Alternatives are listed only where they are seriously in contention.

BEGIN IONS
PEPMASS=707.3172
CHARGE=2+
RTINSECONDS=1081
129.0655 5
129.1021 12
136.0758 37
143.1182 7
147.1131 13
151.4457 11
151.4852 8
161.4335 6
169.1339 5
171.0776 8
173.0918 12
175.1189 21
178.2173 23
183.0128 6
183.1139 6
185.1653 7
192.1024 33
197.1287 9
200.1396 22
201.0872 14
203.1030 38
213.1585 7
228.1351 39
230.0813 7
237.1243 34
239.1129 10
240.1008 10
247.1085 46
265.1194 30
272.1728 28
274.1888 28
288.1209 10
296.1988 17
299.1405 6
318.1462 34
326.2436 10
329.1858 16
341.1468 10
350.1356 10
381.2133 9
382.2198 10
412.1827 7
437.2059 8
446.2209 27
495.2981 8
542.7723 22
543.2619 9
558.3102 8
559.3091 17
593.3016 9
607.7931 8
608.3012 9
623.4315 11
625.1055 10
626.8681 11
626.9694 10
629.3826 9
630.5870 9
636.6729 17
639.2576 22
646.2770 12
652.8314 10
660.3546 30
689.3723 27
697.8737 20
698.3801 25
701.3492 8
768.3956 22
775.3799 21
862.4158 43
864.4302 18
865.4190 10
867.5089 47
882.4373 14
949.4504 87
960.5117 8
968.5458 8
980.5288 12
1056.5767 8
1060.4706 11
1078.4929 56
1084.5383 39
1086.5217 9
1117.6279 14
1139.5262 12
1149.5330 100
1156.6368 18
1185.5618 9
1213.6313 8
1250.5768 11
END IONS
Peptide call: YTAESSDTLC(+71.04)PR (very likely)
Elemental formula: C58H92N16O23S | Calculated mass: 1412.6242 Da | Precursor mass error: -3.1 ppm | Share of listed intensity explained: 43% | Backbone bonds with an ion: 11 of 11 | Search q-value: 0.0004 | Protein: Isoleucine--tRNA ligase, mitochondrial (IARS2, Q9NSE4) | Location: 993-1004 | Taxon: Homo sapiens
Fragment assignments:
1149.53: y10
949.45: y8
1078.49: y9
247.11: b2-H2O
862.42: y7
136.08: immonium Y
318.15: b3-H2O
237.12: a2
265.12: b2
660.35: y5
272.17: y2
446.22: y3
639.26: b6
775.38: y6
175.12: y1
559.31: y4
201.09: int AE
173.09: int TA
1250.58: y11
1060.47: y9-H2O
288.12: int AES

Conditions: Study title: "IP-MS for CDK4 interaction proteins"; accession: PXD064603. Species: Homo sapiens. The protease used was trypsin. Instrument = Orbitrap Fusion Lumos; fragmentation = HCD.